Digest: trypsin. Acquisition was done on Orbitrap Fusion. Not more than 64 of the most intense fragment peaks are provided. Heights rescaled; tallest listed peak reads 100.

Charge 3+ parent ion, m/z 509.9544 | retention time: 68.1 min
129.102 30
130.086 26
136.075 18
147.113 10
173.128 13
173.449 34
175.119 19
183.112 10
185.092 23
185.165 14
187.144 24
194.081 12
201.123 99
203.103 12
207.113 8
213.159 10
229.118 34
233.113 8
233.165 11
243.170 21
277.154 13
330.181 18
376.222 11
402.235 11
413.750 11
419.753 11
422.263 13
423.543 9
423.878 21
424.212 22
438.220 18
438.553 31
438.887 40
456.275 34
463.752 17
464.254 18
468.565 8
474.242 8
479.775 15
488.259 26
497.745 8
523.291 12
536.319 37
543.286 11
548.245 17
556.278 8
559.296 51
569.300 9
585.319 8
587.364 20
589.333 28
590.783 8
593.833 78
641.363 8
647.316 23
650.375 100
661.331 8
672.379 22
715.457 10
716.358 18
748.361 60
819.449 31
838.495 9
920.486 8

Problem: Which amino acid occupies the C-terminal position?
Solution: Arginine (R).

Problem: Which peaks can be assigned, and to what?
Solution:
y1 175.119
y5 587.364
y6 715.457
y7²⁺ 422.263
y8²⁺ 479.775
y9²⁺ 536.319
y10²⁺ 593.833
y11²⁺ 650.375
b2 229.118
y7-NH3²⁺ 413.750
y10-NH3²⁺ 585.319
y11-H2O²⁺ 641.363
a2 201.123

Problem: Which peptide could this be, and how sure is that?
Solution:
1. DLLDLDQKGQVKR | high

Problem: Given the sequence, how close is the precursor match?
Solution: The calculated value is m/z 509.9545, and the resulting error is -0.2 ppm.

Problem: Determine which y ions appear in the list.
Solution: y1, y5, y6, y7, y8, y9, y10 and y11.

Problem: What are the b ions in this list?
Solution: b2.